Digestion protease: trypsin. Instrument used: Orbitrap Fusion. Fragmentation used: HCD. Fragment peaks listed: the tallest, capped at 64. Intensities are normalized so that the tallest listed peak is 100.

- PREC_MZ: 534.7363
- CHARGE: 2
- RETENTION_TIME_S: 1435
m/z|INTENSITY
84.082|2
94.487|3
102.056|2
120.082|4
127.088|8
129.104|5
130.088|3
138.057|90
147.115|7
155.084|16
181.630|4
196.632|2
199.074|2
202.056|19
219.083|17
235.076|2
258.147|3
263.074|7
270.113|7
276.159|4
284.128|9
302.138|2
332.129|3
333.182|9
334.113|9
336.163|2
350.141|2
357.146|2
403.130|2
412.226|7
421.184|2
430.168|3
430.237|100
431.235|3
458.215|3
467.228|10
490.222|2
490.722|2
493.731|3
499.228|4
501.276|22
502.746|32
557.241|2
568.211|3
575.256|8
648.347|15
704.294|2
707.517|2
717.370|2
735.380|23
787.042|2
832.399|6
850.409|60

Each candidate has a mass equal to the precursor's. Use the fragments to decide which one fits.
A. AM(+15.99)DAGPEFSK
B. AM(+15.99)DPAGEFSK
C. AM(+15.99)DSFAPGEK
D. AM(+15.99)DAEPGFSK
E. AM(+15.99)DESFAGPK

C (AM(+15.99)DSFAPGEK). Match counts for b and y ions: 6 for A, 6 for B, 12 for C, 6 for D and 6 for E.

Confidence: 99%
Annotation: y4 (430.237), y8 (850.409), p-CH4SO 2+ (502.746), y7 (735.380), y5 (501.276), b2 (219.083), b2-CH4SO (155.084), y6 (648.347), y9-CH4SO 2+ (467.228), b3 (334.113), int(PGE) (284.128), y3 (333.182), b6-CH4SO (575.256), b3-CH4SO (270.113), y4-H2O (412.226), int(M(+15.99)D) (263.074), y1 (147.115), y8-H2O (832.399), y1-H2O (129.104), y9 2+ (499.228), y2 (276.159), imm F (120.082), int(DSF-H2O) (332.129), b5 (568.211), y2-H2O (258.147), y1-NH3 (130.088), imm K-NH3 (84.082), int(DSF) (350.141), y9-H2O 2+ 13C (490.722), y9-H2O 2+ (490.222), y7-H2O (717.370), imm E (102.056), b4-H2O (403.130), b4-CH4SO (357.146)